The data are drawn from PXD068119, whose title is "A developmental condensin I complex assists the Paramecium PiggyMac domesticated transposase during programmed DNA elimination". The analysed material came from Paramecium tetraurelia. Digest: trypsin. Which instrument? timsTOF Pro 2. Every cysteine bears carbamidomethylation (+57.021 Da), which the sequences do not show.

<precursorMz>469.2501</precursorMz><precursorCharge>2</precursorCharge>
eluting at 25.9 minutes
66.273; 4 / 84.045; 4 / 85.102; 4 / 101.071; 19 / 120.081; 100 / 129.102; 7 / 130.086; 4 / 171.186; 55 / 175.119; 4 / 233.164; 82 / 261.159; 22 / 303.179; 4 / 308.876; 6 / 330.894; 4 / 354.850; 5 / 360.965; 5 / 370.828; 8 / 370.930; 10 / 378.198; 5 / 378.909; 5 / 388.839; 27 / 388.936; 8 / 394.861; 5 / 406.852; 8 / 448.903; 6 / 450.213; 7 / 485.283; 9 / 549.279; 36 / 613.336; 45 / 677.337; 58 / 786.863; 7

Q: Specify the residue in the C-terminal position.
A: R, that is, arginine.

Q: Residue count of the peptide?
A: The peptide is 7 residues long.

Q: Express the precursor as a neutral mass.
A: Multiplying (m/z − 1.00728) by 2 gives a neutral mass of 936.486 Da.

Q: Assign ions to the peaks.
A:
- imm Q-NH3, 84.05
- imm Q, 101.07
- imm F, 120.08
- y1+, 175.12
- a2+, 233.16
- b2+, 261.16
- y2+, 303.18
- y3+, 450.21
- y4-CH4SO+, 485.28
- y4+, 549.28
- y5-CH4SO+, 613.34
- y5+, 677.34

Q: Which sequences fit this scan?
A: FLQVM(+15.99)QR
Reliability: 99%

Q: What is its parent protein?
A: Chromosome undetermined scaffold_119, whole genome shotgun sequence (GSPATT00012074001, A0BNY3), residues 37 to 43; number of other genes with the same peptide: 1.

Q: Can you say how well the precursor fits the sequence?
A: The theoretical m/z is 469.2498, which gives an error of +0.6 ppm.

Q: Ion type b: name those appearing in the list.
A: b2.

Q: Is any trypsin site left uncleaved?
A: There are none.